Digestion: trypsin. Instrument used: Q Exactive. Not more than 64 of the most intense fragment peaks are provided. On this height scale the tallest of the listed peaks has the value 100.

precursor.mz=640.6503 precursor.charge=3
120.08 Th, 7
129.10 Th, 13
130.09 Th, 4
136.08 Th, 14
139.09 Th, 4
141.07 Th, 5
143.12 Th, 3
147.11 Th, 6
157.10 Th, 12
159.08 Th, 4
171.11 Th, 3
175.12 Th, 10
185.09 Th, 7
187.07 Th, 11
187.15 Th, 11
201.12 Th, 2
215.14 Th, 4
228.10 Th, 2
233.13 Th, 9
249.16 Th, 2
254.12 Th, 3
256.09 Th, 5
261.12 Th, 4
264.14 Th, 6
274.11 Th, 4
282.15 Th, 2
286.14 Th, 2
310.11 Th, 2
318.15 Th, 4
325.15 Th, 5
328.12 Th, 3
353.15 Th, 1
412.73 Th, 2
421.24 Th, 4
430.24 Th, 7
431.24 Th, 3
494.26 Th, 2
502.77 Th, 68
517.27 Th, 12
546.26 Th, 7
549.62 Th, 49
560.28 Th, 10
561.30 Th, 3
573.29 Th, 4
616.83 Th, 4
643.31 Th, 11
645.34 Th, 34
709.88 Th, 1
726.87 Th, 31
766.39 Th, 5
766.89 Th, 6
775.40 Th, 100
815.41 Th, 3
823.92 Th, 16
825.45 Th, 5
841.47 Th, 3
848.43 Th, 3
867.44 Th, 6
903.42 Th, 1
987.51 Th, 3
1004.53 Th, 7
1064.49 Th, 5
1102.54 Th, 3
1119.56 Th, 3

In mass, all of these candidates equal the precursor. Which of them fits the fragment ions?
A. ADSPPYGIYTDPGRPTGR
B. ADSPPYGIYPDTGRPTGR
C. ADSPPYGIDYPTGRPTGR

Option: C; peptide: ADSPPYGIDYPTGRPTGR.

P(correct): 99%
Fragment matches: y1 at 175.12; y4 at 430.24; y8 at 841.47; y8^2 at 421.24; y9 at 1004.53; y9^2 at 502.77; y10 at 1119.56; y10^2 at 560.28; y11^2 at 616.83; y12^2 at 645.34; y13^2 at 726.87; y14^2 at 775.40; y15^2 at 823.92; y15^3 at 549.62; y16^2 at 867.44; b2 at 187.07; b3 at 274.11; y8-NH3^2 at 412.73; y9-NH3 at 987.51; y9-NH3^2 at 494.26; y10-NH3 at 1102.54; y14-H2O^2 at 766.39; y14-NH3^2 at 766.89; y15-NH3^2 at 815.41; b3-H2O at 256.09; b4-H2O at 353.15; a2 at 159.08; internal GI-CO at 143.12; internal SP-CO at 157.10; internal GI at 171.11; internal SP at 185.09; internal PY-CO at 233.13; internal PY at 261.12; internal SPP-H2O at 264.14; internal SPP at 282.15; internal GID at 286.14; internal PYG at 318.15; internal PYGID at 546.26; internal PPYGID at 643.31; Y immonium at 136.08